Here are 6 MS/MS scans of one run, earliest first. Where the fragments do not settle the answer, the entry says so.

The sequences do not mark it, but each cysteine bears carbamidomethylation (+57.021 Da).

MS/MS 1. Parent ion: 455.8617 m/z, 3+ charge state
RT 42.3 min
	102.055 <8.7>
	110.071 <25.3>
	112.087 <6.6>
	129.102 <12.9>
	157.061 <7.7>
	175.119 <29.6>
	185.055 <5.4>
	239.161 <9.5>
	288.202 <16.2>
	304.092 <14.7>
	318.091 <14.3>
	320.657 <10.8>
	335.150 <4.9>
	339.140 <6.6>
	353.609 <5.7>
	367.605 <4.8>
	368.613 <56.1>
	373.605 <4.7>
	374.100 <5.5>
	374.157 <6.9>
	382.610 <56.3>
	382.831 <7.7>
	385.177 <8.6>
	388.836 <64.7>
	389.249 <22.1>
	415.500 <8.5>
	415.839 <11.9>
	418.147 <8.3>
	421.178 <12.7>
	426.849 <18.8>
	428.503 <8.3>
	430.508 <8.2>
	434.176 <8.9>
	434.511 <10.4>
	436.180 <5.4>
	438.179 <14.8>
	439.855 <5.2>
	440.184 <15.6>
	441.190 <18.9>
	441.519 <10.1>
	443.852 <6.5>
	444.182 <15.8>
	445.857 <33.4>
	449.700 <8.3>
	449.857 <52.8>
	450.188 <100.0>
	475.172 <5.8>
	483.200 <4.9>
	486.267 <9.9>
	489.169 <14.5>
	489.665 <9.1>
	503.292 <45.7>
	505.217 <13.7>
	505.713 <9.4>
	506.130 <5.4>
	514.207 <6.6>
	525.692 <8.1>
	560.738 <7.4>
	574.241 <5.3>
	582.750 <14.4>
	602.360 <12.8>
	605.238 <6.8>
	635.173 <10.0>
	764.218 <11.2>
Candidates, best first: {"SNHEEEVNTLR with a calcium ion in place of two protons (+37.947 Da); the site is not settled": "90%"}
Fragment ions: {"450.19": "parent-NH3^3+", "388.84": "y9^3+", "382.61": "b6^2+", "449.86": "parent-H2O^3+", "503.29": "y4", "175.12": "y1", "110.07": "H immonium", "389.25": "y3", "441.19": "y7-NH3^2+", "426.85": "y10^3+", "288.20": "y2", "489.17": "b8^2+", "582.75": "y9^2+", "318.09": "b5^2+", "505.22": "y8-H2O^2+", "602.36": "y5", "764.22": "b6", "635.17": "b5", "486.27": "y4-NH3", "505.71": "y8-NH3^2+", "102.06": "E immonium", "449.70": "y7^2+", "112.09": "R-NH3 immonium", "339.14": "b3", "374.10": "b6-NH3^2+", "185.06": "b2-NH3", "574.24": "y9-NH3^2+", "373.61": "b6-H2O^2+"}

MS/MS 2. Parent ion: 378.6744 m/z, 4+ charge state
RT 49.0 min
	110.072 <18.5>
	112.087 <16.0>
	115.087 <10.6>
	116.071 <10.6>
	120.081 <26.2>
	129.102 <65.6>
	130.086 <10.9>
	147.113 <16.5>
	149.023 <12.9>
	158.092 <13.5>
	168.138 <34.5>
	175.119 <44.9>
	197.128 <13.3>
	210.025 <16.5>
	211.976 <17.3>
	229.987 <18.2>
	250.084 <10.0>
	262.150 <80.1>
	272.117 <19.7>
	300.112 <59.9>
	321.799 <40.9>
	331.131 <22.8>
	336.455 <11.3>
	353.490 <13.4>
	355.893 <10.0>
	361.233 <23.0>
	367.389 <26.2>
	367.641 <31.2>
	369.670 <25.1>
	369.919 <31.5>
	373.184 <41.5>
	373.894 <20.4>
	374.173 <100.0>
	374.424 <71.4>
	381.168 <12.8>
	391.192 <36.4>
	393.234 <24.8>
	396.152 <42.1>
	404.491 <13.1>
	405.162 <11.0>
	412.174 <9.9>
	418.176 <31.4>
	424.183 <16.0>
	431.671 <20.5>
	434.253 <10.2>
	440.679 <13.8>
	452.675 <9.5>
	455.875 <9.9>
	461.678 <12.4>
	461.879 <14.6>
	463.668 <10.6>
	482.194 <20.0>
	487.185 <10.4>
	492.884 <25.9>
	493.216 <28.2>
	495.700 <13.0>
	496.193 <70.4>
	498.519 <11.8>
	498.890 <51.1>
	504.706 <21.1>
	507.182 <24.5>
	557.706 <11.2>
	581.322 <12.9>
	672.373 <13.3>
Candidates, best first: {"QLERENAELESR plus a calcium ion in place of two protons (+37.947 Da), site not determined": "90%"}
Fragment ions: {"374.17": "parent-H2O^4+", "262.15": "y2", "374.42": "parent-H2O^4+ iso1", "496.19": "b8-NH3^2+", "175.12": "y1", "373.18": "y3-H2O", "391.19": "y3", "504.71": "b8^2+", "424.18": "y10^3+", "112.09": "R-NH3 immonium", "461.88": "y11^3+", "158.09": "y1-NH3", "495.70": "b8-H2O^2+", "381.17": "y9^3+"}

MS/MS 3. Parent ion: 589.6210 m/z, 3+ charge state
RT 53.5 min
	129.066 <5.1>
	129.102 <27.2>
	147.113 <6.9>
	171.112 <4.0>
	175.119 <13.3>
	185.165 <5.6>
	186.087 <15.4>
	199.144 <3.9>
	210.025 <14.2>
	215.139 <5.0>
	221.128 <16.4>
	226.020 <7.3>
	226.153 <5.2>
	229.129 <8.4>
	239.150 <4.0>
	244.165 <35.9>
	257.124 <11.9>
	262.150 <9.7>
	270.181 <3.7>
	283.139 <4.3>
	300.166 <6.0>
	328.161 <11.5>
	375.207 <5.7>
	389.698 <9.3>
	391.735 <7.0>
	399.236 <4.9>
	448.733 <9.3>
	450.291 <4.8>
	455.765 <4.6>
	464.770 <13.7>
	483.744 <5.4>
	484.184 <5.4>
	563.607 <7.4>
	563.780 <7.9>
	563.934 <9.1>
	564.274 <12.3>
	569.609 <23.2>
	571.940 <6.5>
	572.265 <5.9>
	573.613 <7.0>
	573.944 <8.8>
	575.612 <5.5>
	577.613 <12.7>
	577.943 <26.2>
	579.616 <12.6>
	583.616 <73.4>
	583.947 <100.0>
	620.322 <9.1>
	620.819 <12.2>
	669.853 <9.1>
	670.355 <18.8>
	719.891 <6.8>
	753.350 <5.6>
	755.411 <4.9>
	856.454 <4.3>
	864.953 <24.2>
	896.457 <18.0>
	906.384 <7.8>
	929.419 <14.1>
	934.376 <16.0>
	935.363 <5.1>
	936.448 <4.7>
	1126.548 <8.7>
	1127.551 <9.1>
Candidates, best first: {"VRQLERENAELESR with a calcium ion in place of two protons (+37.947 Da); the site is not settled": "30%"}
Fragment ions: {"583.95": "parent-NH3^3+", "583.62": "parent-H2O^3+", "175.12": "y1", "262.15": "y2", "391.74": "b6^2+", "753.35": "b12^2+", "484.18": "y8-H2O^2+", "399.24": "internal LER", "239.15": "b2-NH3"}

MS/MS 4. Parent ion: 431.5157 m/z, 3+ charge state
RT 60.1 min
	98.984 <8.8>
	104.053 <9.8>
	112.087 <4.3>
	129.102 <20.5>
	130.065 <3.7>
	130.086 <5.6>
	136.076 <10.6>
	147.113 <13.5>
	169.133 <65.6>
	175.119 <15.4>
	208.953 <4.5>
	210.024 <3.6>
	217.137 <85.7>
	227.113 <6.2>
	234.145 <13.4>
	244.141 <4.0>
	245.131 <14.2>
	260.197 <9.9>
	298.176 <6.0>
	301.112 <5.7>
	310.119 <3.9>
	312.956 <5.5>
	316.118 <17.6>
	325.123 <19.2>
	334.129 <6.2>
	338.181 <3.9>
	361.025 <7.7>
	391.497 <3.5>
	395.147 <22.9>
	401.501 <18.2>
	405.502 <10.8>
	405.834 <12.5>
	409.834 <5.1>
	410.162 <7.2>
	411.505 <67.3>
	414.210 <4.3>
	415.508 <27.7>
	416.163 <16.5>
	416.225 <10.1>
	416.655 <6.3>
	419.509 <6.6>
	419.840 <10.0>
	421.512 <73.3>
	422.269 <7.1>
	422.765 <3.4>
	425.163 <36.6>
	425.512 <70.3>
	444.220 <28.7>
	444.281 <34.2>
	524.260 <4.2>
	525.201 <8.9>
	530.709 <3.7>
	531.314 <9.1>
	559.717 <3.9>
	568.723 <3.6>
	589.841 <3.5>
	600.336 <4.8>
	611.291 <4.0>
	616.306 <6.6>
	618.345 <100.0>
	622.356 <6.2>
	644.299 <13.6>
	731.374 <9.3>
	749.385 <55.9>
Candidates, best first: {"SRAEAESWYR + a calcium ion in place of two protons (+37.947 Da) (site open)": "90%"}
Fragment ions: {"425.51": "parent-H2O^3+", "425.16": "y6^2+", "444.22": "b4", "416.16": "y6-H2O^2+", "175.12": "y1", "136.08": "Y immonium", "416.23": "a4", "525.20": "y8^2+", "416.66": "y6-NH3^2+", "227.11": "b2-NH3", "112.09": "R-NH3 immonium", "524.26": "y3", "611.29": "y4", "244.14": "b2", "338.18": "y2", "559.72": "b9^2+"}

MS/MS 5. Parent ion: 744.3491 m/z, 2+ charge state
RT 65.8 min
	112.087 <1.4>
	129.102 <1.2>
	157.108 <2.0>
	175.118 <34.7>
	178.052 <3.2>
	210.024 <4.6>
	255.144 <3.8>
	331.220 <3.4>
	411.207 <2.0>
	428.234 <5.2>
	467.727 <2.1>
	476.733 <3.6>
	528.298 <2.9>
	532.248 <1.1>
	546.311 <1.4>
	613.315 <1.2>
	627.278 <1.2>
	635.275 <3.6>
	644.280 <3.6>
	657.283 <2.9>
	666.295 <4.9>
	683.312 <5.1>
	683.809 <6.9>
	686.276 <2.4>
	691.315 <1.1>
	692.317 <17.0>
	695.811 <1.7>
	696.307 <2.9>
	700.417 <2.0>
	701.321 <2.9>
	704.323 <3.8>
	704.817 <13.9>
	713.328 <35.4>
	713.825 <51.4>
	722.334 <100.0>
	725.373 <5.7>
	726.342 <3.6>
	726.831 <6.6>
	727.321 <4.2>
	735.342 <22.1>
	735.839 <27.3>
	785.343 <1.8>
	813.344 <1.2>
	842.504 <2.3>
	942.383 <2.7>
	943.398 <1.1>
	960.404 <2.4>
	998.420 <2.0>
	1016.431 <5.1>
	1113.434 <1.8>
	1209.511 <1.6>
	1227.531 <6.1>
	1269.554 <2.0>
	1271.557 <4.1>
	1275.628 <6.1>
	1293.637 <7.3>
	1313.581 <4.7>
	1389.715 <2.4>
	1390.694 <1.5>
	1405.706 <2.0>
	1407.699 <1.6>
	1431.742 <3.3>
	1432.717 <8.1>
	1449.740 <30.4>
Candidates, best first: {"AQYEALVETNRR with a calcium ion in place of two protons (+37.947 Da); the site is not settled": "35%"}
Fragment ions: {"175.12": "y1", "735.84": "parent-NH3^2+", "735.34": "parent-H2O^2+", "428.23": "y3-NH3", "1313.58": "b11", "1271.56": "y10-NH3", "331.22": "y2", "528.30": "y4-H2O", "657.28": "b11^2+", "942.38": "b8", "157.11": "y1-H2O", "785.34": "a7", "112.09": "R-NH3 immonium", "546.31": "y4", "813.34": "b7"}

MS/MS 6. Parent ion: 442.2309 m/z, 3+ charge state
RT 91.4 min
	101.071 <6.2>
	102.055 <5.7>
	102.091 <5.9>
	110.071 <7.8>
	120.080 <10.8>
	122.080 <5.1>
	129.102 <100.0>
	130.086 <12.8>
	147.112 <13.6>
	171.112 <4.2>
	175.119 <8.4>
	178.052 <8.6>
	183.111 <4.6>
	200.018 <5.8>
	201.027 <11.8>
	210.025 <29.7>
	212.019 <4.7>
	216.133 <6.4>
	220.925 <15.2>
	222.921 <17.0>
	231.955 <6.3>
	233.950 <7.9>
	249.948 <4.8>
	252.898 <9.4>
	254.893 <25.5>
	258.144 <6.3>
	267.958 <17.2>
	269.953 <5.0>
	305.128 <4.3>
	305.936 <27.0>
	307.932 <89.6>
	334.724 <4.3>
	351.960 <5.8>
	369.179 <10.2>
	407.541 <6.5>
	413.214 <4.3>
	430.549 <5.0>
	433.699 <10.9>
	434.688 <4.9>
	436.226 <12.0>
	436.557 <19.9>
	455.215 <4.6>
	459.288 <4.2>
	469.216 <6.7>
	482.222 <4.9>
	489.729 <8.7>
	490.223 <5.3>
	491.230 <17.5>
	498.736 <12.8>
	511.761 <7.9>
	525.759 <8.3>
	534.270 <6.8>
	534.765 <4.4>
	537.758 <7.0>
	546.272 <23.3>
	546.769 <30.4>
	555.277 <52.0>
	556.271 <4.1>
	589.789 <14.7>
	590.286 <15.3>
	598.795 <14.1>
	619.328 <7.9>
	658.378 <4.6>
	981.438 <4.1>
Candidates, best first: {"SKLAGLEEALQK, carrying a calcium ion in place of two protons (+37.947 Da) at an undetermined site": "90%"}
Fragment ions: {"129.10": "y1-H2O", "555.28": "y10^2+", "546.77": "y10-NH3^2+", "546.27": "y10-H2O^2+", "436.56": "parent-NH3^3+", "590.29": "b11^2+ iso1", "589.79": "b11^2+", "147.11": "y1", "130.09": "y1-NH3", "498.74": "y9^2+", "436.23": "parent-H2O^3+", "433.70": "b8^2+", "369.18": "b7^2+", "489.73": "y9-H2O^2+", "525.76": "b10^2+", "619.33": "y11^2+", "469.22": "b9^2+", "216.13": "b2", "258.14": "y2-NH3", "101.07": "Q immonium", "102.06": "E immonium", "490.22": "y9-NH3^2+", "459.29": "y4"}

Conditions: The study covers Homo sapiens and Mus musculus. The proteins were cleaved with trypsin. These spectra were measured on Q Exactive.